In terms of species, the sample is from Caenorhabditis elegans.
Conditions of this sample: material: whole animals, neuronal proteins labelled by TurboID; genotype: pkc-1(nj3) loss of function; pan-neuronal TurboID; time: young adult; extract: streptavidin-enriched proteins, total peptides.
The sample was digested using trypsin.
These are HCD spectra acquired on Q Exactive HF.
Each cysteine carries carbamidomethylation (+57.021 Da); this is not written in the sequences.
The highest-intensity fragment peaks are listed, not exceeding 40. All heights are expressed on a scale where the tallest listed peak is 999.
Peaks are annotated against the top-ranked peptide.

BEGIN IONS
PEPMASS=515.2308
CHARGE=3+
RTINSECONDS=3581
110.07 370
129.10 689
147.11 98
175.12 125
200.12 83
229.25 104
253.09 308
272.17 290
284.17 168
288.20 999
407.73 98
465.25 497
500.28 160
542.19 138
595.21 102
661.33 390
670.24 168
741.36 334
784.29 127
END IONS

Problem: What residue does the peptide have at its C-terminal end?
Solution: It is lysine (K).

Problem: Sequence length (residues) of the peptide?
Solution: 14 residues.

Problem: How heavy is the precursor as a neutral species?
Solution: 1542.671 Da, calculated as (m/z − 1.00728) × 3.

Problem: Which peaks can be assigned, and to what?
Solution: y1 +K at 147.11, y2 +H at 284.17, y5 +DYV at 661.33, b2 +DH at 253.09, b5 +SDS at 542.19, b7 +AG at 670.24, b8 +N at 784.29, y1-18 at 129.10, b6-18 at 595.21, Imm-H at 110.07

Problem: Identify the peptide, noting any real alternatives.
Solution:
1. DHSDSAGNVDYVHK (near certain, 99%)

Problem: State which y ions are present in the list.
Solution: y1, y2 and y5.

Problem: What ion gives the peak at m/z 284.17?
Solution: The peak at m/z 284.17 belongs to y2, i.e. the last 2 residues (HK), charge 1+.

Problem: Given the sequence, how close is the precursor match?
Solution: Expected m/z 515.2306; deviation +0.4 ppm.

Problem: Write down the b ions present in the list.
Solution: b2, b5, b7 and b8.